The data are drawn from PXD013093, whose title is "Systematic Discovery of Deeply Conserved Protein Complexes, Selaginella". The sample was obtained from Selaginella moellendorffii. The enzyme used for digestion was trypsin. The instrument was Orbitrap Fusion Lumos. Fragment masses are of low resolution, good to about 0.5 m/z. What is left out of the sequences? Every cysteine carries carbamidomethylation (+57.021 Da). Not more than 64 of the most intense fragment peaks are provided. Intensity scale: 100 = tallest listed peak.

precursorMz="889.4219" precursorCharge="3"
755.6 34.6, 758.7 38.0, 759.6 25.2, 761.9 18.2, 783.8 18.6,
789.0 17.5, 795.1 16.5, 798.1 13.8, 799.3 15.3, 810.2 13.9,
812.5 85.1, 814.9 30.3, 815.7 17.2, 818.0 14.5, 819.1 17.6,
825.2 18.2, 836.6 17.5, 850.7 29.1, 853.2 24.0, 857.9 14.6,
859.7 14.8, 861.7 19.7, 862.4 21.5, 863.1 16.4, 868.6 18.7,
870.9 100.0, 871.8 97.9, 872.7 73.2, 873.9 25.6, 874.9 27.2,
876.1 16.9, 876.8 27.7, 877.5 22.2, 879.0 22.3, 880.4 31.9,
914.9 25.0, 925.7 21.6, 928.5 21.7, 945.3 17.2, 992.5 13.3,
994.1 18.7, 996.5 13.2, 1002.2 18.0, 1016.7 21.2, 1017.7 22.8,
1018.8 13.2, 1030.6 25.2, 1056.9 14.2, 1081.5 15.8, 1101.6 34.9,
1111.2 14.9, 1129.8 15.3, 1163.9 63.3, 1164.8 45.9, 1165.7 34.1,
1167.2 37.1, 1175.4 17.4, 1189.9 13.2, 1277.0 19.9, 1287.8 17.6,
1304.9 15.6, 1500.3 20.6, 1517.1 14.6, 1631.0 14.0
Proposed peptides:
#1 FEAVDSAFYAWVNGALIGYSQDSR, probability 0.90
Monoisotopic mass: 2665.2449 Da | Matched intensity: 17% | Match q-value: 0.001
Fragment matches:
y6+: 755.6
y14++: 783.8
y7+: 812.5
b15++: 814.9
y15++: 819.1
y8+: 925.7
b9+: 1030.6
b10+: 1101.6
b11+: 1287.8